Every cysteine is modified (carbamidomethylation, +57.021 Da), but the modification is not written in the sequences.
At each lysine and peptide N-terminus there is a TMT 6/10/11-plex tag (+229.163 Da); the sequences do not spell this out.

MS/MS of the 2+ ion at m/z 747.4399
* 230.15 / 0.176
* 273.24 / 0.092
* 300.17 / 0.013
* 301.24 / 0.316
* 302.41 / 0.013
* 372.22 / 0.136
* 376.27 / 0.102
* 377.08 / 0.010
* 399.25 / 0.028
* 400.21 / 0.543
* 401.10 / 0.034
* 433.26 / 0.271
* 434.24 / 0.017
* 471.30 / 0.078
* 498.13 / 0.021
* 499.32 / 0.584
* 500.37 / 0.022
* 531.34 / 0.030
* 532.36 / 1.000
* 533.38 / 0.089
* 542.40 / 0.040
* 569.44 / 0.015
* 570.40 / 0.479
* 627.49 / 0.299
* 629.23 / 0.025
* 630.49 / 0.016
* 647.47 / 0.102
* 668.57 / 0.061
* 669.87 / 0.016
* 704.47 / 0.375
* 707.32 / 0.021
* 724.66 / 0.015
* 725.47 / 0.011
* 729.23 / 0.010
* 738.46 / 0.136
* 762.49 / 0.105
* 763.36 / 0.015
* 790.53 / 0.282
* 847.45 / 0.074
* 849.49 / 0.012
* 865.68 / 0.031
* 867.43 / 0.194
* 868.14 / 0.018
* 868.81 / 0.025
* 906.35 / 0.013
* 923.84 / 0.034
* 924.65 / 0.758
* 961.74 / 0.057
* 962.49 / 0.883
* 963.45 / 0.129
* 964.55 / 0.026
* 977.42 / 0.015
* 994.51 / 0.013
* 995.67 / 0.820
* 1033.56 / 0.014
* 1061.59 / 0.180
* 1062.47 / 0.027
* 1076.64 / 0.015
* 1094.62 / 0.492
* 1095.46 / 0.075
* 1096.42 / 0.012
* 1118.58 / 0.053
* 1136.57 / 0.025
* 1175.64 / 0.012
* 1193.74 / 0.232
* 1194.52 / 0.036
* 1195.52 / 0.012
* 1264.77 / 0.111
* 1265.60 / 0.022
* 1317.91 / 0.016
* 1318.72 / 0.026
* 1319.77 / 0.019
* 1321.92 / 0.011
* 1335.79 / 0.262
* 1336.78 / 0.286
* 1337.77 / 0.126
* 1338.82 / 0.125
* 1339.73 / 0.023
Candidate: AVVAGYGDVGK
Match confidence: almost certain
Modifications: only the fixed ones | Formula: C62[13C]8H114N14[15N]2O19 | Monoisotopic mass: 1492.8655 Da | Precursor mass error: -0.2 ppm | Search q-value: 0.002 | Species: Homo sapiens | Precursor neutral mass: 1492.865 Da
Assignments:
mz,ion
273.24,a1+
301.24,b1+
372.22,a2+
376.27,y1+
377.08,y1+ isotope
400.21,b2+
401.10,b2+ isotope
433.26,y2+
434.24,y2+ isotope
471.30,a3+
499.32,b3+
500.37,b3+ isotope
532.36,y3+
533.38,y3+ isotope
542.40,a4+
570.40,b4+
627.49,b5+
647.47,y4+
704.47,y5+
738.46,prec-H2O++
762.49,a6+
790.53,b6+
847.45,b7+
867.43,y6+
924.65,y7+
962.49,b8+
963.45,b8+ isotope
995.67,y8+
1061.59,b9+
1062.47,b9+ isotope
1094.62,y9+
1095.46,y9+ isotope
1118.58,b10+
1193.74,y10+

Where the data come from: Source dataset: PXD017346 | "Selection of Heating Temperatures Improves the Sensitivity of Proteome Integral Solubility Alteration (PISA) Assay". The analysed material came from Homo sapiens. Sample details: material: cell line lysate. Protease used: trypsin. The measurements used Orbitrap Fusion as the mass spectrometer and CID for fragmentation. Fragment masses are of low resolution, good to about 0.5 m/z.